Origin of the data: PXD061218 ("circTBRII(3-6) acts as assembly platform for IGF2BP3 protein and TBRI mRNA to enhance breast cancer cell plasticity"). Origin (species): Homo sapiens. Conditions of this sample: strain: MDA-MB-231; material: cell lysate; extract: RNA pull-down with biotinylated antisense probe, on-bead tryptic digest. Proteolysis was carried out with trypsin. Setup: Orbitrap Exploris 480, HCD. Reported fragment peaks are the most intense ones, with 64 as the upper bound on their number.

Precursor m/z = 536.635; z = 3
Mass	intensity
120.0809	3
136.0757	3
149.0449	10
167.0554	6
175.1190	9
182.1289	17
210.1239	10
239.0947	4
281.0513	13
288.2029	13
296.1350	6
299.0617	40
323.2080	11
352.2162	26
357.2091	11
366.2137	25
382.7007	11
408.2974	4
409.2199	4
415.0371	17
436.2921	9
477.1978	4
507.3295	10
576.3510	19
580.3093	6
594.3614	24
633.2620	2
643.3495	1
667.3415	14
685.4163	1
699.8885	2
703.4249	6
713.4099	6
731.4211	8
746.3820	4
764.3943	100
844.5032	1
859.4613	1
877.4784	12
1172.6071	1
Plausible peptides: unknown
Precursor neutral mass: 1606.883 Da